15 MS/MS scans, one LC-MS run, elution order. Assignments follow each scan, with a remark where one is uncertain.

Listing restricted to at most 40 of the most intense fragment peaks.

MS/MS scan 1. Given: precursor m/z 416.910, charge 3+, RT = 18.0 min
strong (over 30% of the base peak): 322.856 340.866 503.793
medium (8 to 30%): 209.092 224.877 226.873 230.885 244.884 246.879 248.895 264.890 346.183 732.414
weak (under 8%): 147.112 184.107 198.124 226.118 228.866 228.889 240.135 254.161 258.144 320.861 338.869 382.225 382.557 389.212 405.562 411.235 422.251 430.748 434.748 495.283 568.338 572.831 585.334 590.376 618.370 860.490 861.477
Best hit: NKPRPAPVNQK (prob. 0.70)
Fragment assignments: 147.112: y1, 389.212: y3, 585.334: y5, 503.793: y9(2+), 258.144: y2-NH3, 495.283: y9-NH3(2+), 226.118: b2-NH3, 422.251: b8-NH3(2+), 411.235: parent-NH3(3+)

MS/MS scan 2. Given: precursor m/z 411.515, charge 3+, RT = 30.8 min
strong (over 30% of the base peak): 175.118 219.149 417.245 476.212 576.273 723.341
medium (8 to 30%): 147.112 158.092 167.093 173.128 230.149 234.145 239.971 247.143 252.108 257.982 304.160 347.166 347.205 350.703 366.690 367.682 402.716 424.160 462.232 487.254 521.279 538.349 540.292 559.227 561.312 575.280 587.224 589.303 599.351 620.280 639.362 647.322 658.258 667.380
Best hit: NHDGYAVEGDR (prob. 0.99)
Fragment assignments: 175.118: y1, 347.166: y3, 476.212: y4, 575.280: y5, 252.108: b2, 424.160: b4, 587.224: b5, 658.258: b6, 158.092: y1-NH3, 559.227: a5

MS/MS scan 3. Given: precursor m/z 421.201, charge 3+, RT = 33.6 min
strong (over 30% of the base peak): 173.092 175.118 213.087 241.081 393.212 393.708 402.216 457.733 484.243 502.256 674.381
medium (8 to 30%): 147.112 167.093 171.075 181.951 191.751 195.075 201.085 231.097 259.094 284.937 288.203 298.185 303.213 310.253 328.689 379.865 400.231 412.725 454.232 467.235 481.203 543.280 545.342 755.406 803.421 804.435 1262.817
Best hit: EEAEEEELKR (prob. 0.90)
Fragment assignments: 175.118: y1, 303.213: y2, 545.342: y4, 674.381: y5, 803.421: y6, 402.216: y6(2+), 502.256: y8(2+), 259.094: b2, 328.689: y5-H2O(2+), 393.212: y6-H2O(2+), 457.733: y7-H2O(2+), 241.081: b2-H2O, 231.097: a2, 173.092: internal EA-CO, 201.085: internal EA

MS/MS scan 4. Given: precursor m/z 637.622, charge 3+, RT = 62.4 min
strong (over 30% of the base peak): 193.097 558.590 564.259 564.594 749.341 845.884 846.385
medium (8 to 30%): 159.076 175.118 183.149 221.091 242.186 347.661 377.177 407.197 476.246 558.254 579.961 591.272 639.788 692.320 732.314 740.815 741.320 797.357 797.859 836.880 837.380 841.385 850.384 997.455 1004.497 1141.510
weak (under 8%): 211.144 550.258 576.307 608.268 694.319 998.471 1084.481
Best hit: GYPISDHGSFTGTDVSDR (prob. 0.99)
Fragment assignments: 175.118: y1, 377.177: y3, 476.246: y4, 591.272: y5, 692.320: y6, 749.341: y7, 850.384: y8, 997.455: y9, 1084.481: y10, 1141.510: y11, 639.788: y12(2+), 740.815: y14(2+), 797.357: y15(2+), 845.884: y16(2+), 564.259: y16(3+), 221.091: b2, 732.314: y7-NH3, 836.880: y16-H2O(2+), 193.097: a2, 159.076: internal TG, 183.149: internal PI-CO, 211.144: internal PI, 550.258: internal PISDH, 564.594: y16(3+) iso1, 741.320: y14(2+) iso1, 797.859: y15(2+) iso1, 837.380: y16-H2O(2+) iso1, 846.385: y16(2+) iso1

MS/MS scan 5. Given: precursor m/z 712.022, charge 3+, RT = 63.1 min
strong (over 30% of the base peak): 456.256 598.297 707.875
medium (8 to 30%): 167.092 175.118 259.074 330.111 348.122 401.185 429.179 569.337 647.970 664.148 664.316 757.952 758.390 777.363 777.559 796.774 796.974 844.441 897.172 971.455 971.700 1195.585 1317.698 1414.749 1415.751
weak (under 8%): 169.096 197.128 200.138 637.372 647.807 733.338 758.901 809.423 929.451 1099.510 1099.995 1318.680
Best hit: EM[+15.9949]AVATTPPSQDAHLLPPSR (prob. 0.90)
Fragment assignments: 175.118: y1, 456.256: y4, 569.337: y5, 1317.698: y12, 1414.749: y13, 707.875: y13(2+), 758.390: y14(2+), 844.441: y16(2+), 348.122: b3, 259.074: b2-H2O, 330.111: b3-H2O, 429.179: b4-H2O, 971.455: b19-H2O(2+), 1415.751: y13 iso1

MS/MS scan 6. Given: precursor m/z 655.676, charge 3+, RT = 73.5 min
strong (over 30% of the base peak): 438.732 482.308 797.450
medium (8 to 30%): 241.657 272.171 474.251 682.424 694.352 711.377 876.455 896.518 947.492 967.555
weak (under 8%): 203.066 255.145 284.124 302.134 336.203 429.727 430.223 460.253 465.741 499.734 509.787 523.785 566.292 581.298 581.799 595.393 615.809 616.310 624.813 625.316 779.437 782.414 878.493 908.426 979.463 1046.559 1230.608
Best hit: unassigned

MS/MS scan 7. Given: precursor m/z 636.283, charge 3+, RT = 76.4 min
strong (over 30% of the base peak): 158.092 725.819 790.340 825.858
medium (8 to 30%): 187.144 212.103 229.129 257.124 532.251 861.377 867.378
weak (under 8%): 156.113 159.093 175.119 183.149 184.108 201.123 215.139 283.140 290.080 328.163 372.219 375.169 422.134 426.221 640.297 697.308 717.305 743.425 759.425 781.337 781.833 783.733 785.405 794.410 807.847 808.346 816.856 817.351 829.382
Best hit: not identified

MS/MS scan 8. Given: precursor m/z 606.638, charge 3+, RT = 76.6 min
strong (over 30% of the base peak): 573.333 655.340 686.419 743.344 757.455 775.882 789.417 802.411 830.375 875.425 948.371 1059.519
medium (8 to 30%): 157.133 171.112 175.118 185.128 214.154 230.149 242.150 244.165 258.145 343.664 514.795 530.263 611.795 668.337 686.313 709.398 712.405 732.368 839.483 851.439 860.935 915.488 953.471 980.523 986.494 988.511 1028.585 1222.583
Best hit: AVNC[+57.0215]TDTEGIALNQLAK (prob. 0.90)
Fragment assignments: 230.149: y4(2+), 573.333: y5, 686.419: y6, 757.455: y7, 171.112: b2, 948.371: b9, 242.150: internal GIA

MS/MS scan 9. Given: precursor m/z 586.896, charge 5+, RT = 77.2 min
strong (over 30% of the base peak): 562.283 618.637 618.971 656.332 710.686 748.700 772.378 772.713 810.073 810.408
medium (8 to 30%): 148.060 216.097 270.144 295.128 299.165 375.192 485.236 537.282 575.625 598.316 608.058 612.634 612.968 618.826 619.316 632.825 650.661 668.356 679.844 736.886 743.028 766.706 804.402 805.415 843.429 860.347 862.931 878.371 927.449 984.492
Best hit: TNSTVLANYIEDHHVLPGSGIDEHRR (prob. 0.99)
Fragment assignments: 299.165: y4(2+), 562.283: y10(2+), 375.192: y10(3+), 618.826: y11(2+), 668.356: y12(2+), 736.886: y13(2+), 805.415: y14(2+), 537.282: y14(3+), 862.931: y15(2+), 575.625: y15(3+), 927.449: y16(2+), 618.637: y16(3+), 656.332: y17(3+), 710.686: y18(3+), 748.700: y19(3+), 772.378: y20(3+), 810.073: y21(3+), 216.097: b2, 485.236: b5-H2O, 598.316: b6-H2O, 618.971: y16(3+) iso1, 772.713: y20(3+) iso1, 810.408: y21(3+) iso1

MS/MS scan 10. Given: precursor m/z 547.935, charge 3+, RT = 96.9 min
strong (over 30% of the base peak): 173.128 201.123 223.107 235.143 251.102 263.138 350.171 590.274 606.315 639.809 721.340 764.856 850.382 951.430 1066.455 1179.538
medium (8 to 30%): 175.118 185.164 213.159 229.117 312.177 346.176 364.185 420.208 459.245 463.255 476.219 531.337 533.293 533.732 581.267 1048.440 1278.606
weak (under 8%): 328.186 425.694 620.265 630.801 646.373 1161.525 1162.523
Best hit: ISYVLDTEDFFHR (prob. 0.99)
Fragment assignments: 175.118: y1, 312.177: y2, 459.245: y3, 606.315: y4, 721.340: y5, 850.382: y6, 425.694: y6(2+), 951.430: y7, 476.219: y7(2+), 1066.455: y8, 533.732: y8(2+), 1179.538: y9, 590.274: y9(2+), 1278.606: y10, 639.809: y10(2+), 764.856: y12(2+), 201.123: b2, 364.185: b3, 463.255: b4, 1048.440: y8-H2O, 1161.525: y9-H2O, 1162.523: y9-NH3, 581.267: y9-H2O(2+), 630.801: y10-H2O(2+), 346.176: b3-H2O, 173.128: a2, 185.164: internal VL-CO, 213.159: internal VL, 223.107: internal SY-CO, 229.117: internal LD, 235.143: internal YV-CO, 251.102: internal SY, 263.138: internal YV, 328.186: internal VLD, 350.171: internal SYV

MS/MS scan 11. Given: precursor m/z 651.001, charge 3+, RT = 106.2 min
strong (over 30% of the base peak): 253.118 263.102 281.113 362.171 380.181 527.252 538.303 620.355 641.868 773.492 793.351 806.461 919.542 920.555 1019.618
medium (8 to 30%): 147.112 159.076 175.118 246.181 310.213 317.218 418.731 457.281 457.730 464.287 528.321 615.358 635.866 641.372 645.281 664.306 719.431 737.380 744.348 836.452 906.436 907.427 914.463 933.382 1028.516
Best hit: DASSLSDDAAVLSVTSTLAK (prob. 0.90)
Fragment assignments: 147.112: y1, 620.355: y6, 719.431: y7, 806.461: y8, 919.542: y9, 933.382: b10, 159.076: a2

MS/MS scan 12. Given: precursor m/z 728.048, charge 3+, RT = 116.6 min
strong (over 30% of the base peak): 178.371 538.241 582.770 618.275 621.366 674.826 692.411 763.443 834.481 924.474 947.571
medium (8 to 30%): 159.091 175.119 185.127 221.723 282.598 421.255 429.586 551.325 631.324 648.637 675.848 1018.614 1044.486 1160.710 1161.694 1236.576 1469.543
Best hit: AHPGSDVAGETAAALAAASIVFR (prob. 0.90)
Fragment assignments: 175.119: y1, 421.255: y3, 621.366: y5, 692.411: y6, 763.443: y7, 834.481: y8, 947.571: y9, 1018.614: y10, 582.770: b13(2+), 618.275: b14(2+), 674.826: b15(2+), 538.241: b12-H2O(2+), 185.127: internal AL

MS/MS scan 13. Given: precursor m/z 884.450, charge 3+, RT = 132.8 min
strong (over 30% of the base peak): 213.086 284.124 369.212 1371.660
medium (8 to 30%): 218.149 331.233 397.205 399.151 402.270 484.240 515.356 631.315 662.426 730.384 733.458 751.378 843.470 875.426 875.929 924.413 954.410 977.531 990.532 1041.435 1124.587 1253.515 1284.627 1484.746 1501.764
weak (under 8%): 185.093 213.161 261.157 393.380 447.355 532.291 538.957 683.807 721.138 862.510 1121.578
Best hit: SMSYADGLVLIPADDLFLVDNVQR (prob. 0.90)
Fragment assignments: 631.315: y5, 730.384: y6, 843.470: y7, 990.532: y8, 1501.764: y13, 751.378: y13(2+), 924.413: b9, 1484.746: y13-NH3

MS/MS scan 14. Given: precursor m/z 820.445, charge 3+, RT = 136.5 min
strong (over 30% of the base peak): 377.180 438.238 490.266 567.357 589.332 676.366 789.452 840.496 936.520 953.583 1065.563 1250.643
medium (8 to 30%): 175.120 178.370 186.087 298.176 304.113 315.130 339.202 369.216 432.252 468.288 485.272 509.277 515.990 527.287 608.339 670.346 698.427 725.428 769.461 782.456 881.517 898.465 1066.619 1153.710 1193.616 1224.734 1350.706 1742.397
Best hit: no reliable match

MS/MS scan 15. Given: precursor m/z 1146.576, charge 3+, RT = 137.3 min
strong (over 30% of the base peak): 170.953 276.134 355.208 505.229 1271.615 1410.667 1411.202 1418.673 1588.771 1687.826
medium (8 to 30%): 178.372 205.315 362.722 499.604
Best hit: FQSSAVAALQEAAEAYLVGLFEDTNLC[+57.0215]AIHAK (prob. 0.60)
Fragment assignments: 355.208: y3, 1271.615: y11, 1418.673: y12, 1588.771: y14, 1687.826: y15, 276.134: b2, 505.229: internal LFED

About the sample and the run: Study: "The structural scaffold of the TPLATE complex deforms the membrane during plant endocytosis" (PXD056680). Sampled organism(s): Arabidopsis thaliana. Cleavage enzyme: trypsin.